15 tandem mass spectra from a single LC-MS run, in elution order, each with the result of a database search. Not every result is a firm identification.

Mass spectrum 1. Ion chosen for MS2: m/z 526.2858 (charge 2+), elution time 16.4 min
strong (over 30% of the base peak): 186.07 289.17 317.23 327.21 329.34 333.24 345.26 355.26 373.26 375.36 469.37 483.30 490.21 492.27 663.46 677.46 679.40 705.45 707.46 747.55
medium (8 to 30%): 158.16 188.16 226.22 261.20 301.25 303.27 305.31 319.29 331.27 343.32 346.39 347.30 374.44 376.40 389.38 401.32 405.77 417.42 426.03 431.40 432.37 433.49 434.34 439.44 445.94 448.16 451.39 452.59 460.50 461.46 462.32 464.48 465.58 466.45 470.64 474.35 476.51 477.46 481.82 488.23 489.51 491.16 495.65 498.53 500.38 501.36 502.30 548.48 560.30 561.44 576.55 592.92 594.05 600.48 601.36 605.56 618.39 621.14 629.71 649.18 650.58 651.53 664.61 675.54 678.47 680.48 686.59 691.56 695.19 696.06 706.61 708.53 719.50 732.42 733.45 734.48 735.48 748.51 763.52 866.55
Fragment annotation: no assignments
Peptide matches: no peptide assigned

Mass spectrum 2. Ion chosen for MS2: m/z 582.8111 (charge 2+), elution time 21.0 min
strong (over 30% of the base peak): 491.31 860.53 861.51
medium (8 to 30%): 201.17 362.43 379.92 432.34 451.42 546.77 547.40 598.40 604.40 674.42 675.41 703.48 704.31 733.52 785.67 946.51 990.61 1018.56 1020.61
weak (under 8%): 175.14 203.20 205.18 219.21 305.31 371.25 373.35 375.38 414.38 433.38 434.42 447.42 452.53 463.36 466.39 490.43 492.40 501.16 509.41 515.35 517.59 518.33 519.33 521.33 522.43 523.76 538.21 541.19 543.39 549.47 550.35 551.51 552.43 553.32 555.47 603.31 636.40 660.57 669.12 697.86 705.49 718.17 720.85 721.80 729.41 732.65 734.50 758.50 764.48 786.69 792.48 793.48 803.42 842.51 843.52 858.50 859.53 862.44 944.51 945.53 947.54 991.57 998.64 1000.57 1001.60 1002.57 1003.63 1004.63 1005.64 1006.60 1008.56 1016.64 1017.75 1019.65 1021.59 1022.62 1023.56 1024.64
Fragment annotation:
175.14	y1
362.43	b1
432.34	y3
433.38	y3+i
463.36	a2
491.31	b2
492.40	b2+i
543.39	y4-H2O
604.40	b3
674.42	y5
733.52	b4
734.50	b4+i
803.42	y6
990.61	b6
991.57	b6+i
Peptide matches:
1. (+304.21)-GEIEQER, 0.65

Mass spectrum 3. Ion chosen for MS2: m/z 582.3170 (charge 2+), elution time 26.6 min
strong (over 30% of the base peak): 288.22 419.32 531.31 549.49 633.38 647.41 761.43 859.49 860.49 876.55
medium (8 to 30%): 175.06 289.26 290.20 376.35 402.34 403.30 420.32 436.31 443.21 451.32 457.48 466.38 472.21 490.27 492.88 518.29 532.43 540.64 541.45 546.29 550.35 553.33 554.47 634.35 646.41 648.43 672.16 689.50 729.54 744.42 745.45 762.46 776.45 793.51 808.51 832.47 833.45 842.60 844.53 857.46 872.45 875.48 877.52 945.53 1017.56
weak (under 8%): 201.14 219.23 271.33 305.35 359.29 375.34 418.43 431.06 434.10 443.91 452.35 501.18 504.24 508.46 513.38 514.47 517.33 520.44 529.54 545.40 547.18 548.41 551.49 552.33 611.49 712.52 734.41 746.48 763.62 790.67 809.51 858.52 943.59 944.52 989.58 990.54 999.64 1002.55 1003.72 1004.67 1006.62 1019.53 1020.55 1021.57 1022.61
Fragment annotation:
175.06	y1
271.33	y2-NH3
288.22	y2
402.34	y3
419.32	b1
513.38	y4-H2O
518.29	b2
531.31	y4
532.43	y4+i
633.38	b3
634.35	b3+i
646.41	y5
744.42	b4-H2O
745.45	y6
746.48	y6+i
859.49	b5-NH3
860.49	b5-NH3+i
876.55	b5
877.52	b5+i
989.58	b6
Peptide matches:
1. (+304.21)-NVDENIR, 0.45
2. (+304.21)-NQVDDIR, 0.40
The fragments do not clearly separate these candidates.

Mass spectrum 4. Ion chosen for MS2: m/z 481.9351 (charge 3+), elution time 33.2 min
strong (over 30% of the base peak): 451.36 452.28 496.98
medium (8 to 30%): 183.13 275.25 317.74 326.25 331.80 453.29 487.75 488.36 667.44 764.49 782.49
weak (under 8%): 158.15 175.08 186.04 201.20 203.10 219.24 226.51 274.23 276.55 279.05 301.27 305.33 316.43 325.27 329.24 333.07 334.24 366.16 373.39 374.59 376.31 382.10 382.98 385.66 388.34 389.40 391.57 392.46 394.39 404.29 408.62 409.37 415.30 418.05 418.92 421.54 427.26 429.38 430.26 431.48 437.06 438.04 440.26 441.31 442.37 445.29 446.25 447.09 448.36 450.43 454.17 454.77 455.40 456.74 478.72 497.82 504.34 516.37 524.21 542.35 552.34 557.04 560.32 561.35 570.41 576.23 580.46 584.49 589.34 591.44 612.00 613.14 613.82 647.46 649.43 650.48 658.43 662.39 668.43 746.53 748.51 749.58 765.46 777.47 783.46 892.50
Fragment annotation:
275.25	b2(2+)
331.80	b3(2+)
451.36	y1
452.28	b1
453.29	b1+i
496.98	y6(2+)
552.34	y2
649.43	y3-H2O
650.48	y3-H2O+i
662.39	b3
667.44	y3
668.43	y3+i
764.49	y4-H2O
777.47	b4
782.49	y4
783.46	y4+i
892.50	b5
Peptide matches:
1. (+304.21)-M(+15.99)PLDDTK(+304.21), 0.99

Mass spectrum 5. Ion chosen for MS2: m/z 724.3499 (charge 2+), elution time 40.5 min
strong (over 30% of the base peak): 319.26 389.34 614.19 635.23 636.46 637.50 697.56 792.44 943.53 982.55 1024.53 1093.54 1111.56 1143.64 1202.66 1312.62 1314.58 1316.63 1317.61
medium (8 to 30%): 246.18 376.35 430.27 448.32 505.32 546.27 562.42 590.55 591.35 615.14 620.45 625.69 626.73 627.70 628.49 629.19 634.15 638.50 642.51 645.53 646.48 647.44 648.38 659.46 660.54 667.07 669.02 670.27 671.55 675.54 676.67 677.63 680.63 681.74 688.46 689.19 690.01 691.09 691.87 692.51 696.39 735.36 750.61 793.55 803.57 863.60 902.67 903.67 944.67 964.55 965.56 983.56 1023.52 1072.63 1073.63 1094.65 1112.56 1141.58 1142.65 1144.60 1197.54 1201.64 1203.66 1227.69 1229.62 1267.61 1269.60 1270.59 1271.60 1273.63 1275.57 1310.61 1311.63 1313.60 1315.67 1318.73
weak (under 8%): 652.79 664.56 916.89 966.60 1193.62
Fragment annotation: no assignments
Peptide matches: no peptide assigned

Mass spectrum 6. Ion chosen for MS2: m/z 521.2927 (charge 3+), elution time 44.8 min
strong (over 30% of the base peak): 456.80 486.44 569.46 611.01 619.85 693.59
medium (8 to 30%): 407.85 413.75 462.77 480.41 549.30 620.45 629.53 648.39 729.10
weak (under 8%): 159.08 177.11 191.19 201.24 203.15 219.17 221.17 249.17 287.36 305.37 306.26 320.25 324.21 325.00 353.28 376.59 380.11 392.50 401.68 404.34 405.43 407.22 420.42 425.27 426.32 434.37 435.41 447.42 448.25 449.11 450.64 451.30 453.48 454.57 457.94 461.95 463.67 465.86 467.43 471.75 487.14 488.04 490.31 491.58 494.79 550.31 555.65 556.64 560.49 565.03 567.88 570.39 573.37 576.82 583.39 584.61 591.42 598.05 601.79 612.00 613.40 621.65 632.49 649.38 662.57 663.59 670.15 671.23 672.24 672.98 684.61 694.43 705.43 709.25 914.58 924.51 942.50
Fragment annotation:
159.08	y2-H2O
177.11	y2
306.26	y3-H2O
324.21	y3
407.22	y4-H2O
425.27	y4
426.32	y4+i
434.37	b1
435.41	b1+i
549.30	b2
550.31	b2+i
565.03	y8(2+)
569.46	b5(2+)
611.01	b6-H2O(2+)
619.85	b6(2+)
648.39	b3
649.38	b3+i
693.59	b7(2+)
729.10	b8(2+)
Peptide matches:
1. (+304.21)-EDVGK(+304.21)TFAS, 0.99

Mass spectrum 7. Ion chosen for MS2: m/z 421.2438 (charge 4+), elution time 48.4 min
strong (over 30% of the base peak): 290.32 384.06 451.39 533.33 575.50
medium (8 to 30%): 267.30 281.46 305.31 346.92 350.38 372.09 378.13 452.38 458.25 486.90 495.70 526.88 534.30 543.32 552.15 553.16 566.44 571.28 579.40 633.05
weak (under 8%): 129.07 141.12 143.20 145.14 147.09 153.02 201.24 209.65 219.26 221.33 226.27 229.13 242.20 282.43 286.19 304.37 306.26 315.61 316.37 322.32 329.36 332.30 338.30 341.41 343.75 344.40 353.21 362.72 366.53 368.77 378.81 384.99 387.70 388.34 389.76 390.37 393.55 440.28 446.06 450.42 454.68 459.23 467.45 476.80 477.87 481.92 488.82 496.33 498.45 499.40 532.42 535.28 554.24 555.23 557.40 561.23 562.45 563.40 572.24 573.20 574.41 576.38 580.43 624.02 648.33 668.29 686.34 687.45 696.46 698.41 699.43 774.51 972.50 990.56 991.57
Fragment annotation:
267.30	b2(2+)
290.32	y2(2+)
346.92	y3(2+)
390.37	a1
451.39	y1
452.38	y1+i
486.90	b7-H2O(2+)
495.70	b7(2+)
498.45	y6(2+)
526.88	y7(2+)
533.33	b2
534.30	b2+i
543.32	b8-H2O(2+)
552.15	b8(2+)
566.44	y8-H2O(2+)
575.50	y8(2+)
579.40	y2
580.43	y2+i
633.05	y9(2+)
774.51	b5
990.56	b7
991.57	b7+i
Peptide matches:
1. (+304.21)-LDPGSSELQK(+304.21), 0.99

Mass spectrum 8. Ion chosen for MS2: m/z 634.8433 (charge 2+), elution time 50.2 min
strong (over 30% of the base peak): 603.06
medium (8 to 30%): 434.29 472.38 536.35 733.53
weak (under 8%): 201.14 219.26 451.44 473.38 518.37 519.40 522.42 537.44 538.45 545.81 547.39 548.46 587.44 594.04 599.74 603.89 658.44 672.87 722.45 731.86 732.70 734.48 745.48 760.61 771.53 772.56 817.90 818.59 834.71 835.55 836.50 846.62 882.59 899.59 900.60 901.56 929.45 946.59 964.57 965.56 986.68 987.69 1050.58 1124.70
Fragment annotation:
434.29	b1
536.35	y4
537.44	y4+i
547.39	b2
548.46	b2+i
722.45	y6
733.53	b4
734.48	b4+i
835.55	y7
836.50	y7+i
Peptide matches:
1. (+304.21)-ELADLM(+15.99)TR, 0.98

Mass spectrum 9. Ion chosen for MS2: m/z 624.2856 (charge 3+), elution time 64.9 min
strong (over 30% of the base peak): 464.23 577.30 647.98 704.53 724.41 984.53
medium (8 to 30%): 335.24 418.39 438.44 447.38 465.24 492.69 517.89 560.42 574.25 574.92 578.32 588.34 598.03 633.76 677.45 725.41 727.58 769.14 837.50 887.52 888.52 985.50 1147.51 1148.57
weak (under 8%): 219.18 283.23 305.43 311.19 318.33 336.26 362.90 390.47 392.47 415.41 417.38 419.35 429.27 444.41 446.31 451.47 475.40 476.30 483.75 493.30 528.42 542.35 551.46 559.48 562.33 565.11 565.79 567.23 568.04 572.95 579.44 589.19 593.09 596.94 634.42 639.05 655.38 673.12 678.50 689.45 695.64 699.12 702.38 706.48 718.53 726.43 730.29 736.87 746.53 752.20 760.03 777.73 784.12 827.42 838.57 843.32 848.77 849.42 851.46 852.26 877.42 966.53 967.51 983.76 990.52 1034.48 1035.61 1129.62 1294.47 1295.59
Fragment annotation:
335.24	y2
390.47	a1
418.39	b1
419.35	b1+i
444.41	y6(2+)
446.31	y3-H2O
447.38	a2
464.23	y3
465.24	y3+i
475.40	b2
492.69	b6(2+)
517.89	y7(2+)
560.42	y4-NH3
562.33	b3
574.25	b7(2+)
577.30	y4
578.32	y4+i
598.03	y8(2+)
647.98	b8(2+)
655.38	y9(2+)
677.45	b4
678.50	b4+i
704.53	b9(2+)
706.48	y5-H2O
724.41	y5
725.41	y5+i
727.58	y11(2+)
769.14	b10(2+)
837.50	b5
838.57	b5+i
887.52	y6
888.52	y6+i
966.53	b6-H2O
967.51	b6-H2O+i
984.53	b6
985.50	b6+i
1034.48	y7
1035.61	y7+i
1147.51	b7
1148.57	b7+i
Peptide matches:
1. (+304.21)-LGSDC(+57.02)M(+15.99)YFLEC(+57.02)R, 0.99

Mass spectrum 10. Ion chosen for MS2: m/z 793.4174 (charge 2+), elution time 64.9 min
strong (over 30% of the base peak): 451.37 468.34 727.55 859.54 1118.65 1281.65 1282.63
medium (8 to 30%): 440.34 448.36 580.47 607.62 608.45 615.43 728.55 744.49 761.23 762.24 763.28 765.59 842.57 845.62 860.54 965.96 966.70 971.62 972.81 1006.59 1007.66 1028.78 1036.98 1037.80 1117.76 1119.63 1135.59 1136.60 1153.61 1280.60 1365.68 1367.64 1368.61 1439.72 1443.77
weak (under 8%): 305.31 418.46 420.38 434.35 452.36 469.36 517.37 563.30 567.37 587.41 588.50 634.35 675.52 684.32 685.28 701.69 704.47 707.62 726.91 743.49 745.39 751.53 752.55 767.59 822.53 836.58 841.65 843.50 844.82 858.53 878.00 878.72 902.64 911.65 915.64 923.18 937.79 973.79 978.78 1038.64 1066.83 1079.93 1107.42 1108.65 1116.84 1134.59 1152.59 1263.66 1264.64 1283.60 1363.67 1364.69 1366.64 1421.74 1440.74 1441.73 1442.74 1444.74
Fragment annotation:
434.35	y1-NH3
440.34	a1
451.37	y1
452.36	y1+i
468.34	b1
469.36	b1+i
580.47	y2
587.41	a2
615.43	b2
727.55	y3
728.55	y3+i
744.49	b3
745.39	b3+i
842.57	y4
843.50	y4+i
859.54	b4
860.54	b4+i
971.62	y5
1006.59	b5
1118.65	y6
1119.63	y6+i
1135.59	b6
1136.60	b6+i
Peptide matches:
1. (+304.21)-YFEDFEK(+304.21), 0.99

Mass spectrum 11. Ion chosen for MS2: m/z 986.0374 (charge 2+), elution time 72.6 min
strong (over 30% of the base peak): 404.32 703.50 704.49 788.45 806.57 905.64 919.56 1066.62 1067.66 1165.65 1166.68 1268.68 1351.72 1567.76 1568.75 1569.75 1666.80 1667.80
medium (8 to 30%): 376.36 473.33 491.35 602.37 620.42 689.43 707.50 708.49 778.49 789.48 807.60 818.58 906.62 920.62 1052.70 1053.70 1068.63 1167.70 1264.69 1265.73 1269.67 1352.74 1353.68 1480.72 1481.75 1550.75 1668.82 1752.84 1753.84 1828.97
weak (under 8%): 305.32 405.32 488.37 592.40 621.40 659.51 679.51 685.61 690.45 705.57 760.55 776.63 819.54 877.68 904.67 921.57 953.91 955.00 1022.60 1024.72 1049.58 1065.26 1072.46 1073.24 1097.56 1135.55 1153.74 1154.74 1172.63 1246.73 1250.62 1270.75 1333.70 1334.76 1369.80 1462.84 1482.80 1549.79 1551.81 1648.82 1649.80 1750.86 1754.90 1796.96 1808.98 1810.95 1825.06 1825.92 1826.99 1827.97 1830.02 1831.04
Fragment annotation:
376.36	a1
404.32	b1
405.32	b1+i
473.33	b2-H2O
488.37	y4
491.35	b2
592.40	a3
602.37	b3-H2O or y5
620.42	b3
621.40	b3+i
679.51	a4
689.43	b4-H2O
703.50	y6
704.49	y6+i
707.50	b4
708.49	b4+i
778.49	a5
788.45	b5-H2O
789.48	b5-H2O+i
806.57	b5
807.60	b5+i
818.58	y7
819.54	y7+i
877.68	a6
905.64	b6
906.62	b6+i
919.56	y8
920.62	y8+i
1024.72	a7
1049.58	y9-NH3
1052.70	b7
1053.70	b7+i
1066.62	y9
1067.66	y9+i
1153.74	b8
1154.74	b8+i
1165.65	y10
1166.68	y10+i
1246.73	y11-H2O
1250.62	b9-H2O
1264.69	y11
1265.73	y11+i
1268.68	b9
1269.67	b9+i
1333.70	y12-H2O
1351.72	y12
1352.74	y12+i
1369.80	b10
1462.84	y13-H2O
1480.72	y13
1481.75	y13+i
1549.79	y14-H2O
1550.75	y14-NH3
1551.81	y14-NH3+i
1567.76	y14
1568.75	y14+i
1796.96	b14
Peptide matches:
1. (+304.21)-VSESVVFTDTNSILR, 0.99

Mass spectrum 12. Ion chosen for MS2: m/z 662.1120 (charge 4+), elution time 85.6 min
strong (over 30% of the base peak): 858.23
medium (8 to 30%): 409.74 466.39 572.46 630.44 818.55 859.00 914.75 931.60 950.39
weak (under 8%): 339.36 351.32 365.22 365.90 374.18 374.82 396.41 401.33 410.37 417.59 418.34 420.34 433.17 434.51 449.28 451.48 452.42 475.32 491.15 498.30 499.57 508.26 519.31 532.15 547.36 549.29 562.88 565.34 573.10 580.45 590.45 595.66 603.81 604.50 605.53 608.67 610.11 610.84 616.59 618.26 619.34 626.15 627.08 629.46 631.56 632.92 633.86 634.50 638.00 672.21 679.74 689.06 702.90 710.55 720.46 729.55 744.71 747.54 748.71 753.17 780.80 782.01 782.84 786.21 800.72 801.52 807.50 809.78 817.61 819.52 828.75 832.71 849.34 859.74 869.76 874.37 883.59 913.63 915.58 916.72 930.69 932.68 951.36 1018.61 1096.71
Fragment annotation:
409.74	b5(2+)
418.34	b1
466.39	b6(2+)
547.36	b2
572.46	y15(3+)
603.81	y10(2+)
630.44	b3-H2O
631.56	b3-H2O+i
689.06	y12(2+)
747.54	b4
748.71	b4+i
753.17	y13(2+)
818.55	b5
819.52	b5+i
858.23	y15(2+)
914.75	y16(2+)
931.60	b6
932.68	b6+i
950.39	y17(2+)
Peptide matches:
1. (+304.21)-LETVALPLQGLEDLAADRM(+15.99)NR, 0.95

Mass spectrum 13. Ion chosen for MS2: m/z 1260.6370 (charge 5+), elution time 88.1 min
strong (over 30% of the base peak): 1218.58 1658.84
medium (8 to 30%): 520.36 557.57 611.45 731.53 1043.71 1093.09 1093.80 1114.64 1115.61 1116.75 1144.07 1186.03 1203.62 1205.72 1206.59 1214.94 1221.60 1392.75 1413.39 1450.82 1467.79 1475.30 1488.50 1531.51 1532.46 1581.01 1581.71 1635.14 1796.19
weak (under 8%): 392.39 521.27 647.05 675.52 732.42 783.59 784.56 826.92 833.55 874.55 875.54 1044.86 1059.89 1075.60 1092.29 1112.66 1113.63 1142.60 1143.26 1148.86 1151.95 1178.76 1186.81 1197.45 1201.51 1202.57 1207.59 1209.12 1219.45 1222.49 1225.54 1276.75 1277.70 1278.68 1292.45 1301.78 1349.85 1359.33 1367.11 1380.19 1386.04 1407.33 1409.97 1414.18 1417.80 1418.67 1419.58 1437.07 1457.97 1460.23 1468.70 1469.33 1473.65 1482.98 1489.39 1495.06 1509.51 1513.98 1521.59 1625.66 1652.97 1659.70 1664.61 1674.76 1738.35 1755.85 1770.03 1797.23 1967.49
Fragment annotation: no assignments
Peptide matches: unidentified

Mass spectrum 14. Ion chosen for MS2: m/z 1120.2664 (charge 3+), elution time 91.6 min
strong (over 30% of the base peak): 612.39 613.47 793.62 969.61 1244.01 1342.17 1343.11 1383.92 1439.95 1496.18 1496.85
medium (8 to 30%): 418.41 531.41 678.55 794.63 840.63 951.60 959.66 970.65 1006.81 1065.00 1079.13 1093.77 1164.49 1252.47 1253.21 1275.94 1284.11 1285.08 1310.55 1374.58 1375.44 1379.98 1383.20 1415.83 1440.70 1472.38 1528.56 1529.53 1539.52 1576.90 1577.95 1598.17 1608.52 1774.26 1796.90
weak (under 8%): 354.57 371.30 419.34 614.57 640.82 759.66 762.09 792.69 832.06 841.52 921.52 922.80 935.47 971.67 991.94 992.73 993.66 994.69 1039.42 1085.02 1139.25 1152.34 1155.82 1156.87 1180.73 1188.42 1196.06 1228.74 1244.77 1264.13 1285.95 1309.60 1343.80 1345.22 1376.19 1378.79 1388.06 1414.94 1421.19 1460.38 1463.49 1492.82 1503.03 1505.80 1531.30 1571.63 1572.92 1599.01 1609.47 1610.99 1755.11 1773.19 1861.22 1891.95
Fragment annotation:
371.30	y3
418.41	b1
419.34	b1+i
531.41	b2
612.39	y6
613.47	y6+i
678.55	b3
793.62	b4
794.63	b4+i
840.63	y8
841.52	y8+i
921.52	b5
951.60	y9-H2O
969.61	y9
970.65	y9+i
1065.00	b15(2+)
1093.77	y19-H2O(2+)
1155.82	b7
1156.87	b7+i
1284.11	y22(2+)
1374.58	b20(2+)
1378.79	y12
1414.94	y24(2+)
1773.19	y16
Peptide matches:
1. (+304.21)-LLFDQAYQM(+15.99)RPAIIFFDEIDGLAPVR, 0.99

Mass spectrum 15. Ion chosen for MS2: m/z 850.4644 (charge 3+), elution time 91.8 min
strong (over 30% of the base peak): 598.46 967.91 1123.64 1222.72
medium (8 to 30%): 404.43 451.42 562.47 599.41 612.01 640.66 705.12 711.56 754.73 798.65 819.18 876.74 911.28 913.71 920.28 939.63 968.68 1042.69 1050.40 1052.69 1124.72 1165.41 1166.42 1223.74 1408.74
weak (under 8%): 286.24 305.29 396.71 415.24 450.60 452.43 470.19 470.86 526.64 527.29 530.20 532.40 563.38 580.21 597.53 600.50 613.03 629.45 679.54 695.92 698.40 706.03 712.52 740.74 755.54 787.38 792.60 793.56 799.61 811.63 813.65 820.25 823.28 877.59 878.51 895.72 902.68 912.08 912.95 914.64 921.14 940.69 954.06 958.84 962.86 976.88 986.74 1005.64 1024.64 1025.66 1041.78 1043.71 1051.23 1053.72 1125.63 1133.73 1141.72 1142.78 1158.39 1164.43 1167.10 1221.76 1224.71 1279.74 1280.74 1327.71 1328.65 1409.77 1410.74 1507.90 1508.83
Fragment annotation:
404.43	b1
451.42	y1
452.43	y1+i
532.40	b2
562.47	b7(2+) or y7-H2O(2+)
598.46	y2
599.41	y2+i
612.01	b8(2+)
640.66	b9(2+)
679.54	b3
705.12	b10(2+) or y10-H2O(2+)
711.56	y3
712.52	y3+i
754.73	b11(2+)
792.60	b4
793.56	b4+i
798.65	y4
799.61	y4+i
819.18	b12(2+)
876.74	b13(2+)
911.28	b14-H2O(2+)
913.71	y5
914.64	y5+i
920.28	b14(2+)
939.63	b5
940.69	b5+i
967.91	b15-H2O(2+)
1042.69	y6
1043.71	y6+i
1050.40	b16(2+)
1052.69	b6
1053.72	b6+i
1123.64	b7
1141.72	y7
1142.78	y7+i
1222.72	b8
1223.74	b8+i
1279.74	b9
1280.74	b9+i
1408.74	b10
1409.77	b10+i
1507.90	b11
1508.83	b11+i
Peptide matches:
1. (+304.21)-VQM(+15.99)IM(+15.99)LAVGEVEDSIFK(+304.21), 0.99

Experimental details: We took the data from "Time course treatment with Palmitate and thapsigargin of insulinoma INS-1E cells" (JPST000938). The sample was taken from Rattus rattus. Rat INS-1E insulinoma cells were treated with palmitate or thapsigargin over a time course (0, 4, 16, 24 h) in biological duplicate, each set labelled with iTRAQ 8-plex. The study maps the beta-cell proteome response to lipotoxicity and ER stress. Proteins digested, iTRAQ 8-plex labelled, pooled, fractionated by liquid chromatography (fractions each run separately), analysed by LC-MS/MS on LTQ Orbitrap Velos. Conditions of this sample: material: INS-1E insulinoma cells; strain: INS-1E. Peptides were generated by digestion with trypsin. Data were collected with CID fragmentation on LTQ Orbitrap Velos. Low-resolution MS/MS; allow 0.5 m/z on fragment masses.